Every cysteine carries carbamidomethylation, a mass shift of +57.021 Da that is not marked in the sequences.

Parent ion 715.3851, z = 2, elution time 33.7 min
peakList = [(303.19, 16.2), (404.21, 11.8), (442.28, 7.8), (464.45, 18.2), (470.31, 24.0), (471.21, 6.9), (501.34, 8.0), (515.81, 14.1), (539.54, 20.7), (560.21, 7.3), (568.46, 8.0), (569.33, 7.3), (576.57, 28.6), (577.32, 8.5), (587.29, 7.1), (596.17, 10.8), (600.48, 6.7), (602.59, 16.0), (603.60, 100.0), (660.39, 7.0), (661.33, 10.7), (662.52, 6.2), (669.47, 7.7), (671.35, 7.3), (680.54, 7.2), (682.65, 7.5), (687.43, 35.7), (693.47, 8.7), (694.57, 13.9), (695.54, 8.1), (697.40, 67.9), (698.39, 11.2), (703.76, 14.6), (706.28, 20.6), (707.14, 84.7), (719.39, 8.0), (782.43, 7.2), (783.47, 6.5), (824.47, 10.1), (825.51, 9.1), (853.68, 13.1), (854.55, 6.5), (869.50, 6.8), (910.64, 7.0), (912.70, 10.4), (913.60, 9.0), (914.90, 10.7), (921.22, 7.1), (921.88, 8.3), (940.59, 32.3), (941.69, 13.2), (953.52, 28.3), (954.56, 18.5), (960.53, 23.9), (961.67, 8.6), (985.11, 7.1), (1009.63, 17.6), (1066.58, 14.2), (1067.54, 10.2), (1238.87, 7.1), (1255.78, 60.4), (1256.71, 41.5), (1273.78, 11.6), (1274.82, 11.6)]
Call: RALEIQAAGVMDR
Confidence: 99%
Formula: C59H104N20O19S
Calculated mass: 1428.7507 Da
Error: +3.4 ppm
Explained intensity: 27%
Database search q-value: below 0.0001
Precursor neutral mass: 1428.756 Da
Order not fixed by the main ion series: A2-E4, I5-Q6, M11-D12
Fragment ions: 404.21 (y3-NH3) | 442.28 (a4) | 470.31 (b4) | 471.21 (b4 13C) | 560.21 (y5-NH3) | 577.32 (y5) | 693.47 (b6-H2O) | 706.28 (p-H2O^2) | 719.39 (y7) | 782.43 (b7) | 910.64 (b9) | 960.53 (y9) | 961.67 (y9 13C) | 1009.63 (b10) | 1255.78 (b12) | 1256.71 (b12 13C) | 1273.78 (y12) | 1274.82 (y12 13C)

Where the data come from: The analysed material came from Cutibacterium granulosum DSM 20700. Digestion protease: trypsin. Instrument used: Orbitrap Fusion Lumos. Fragmentation used: CID. The fragment scans are low resolution (about ±0.5 m/z).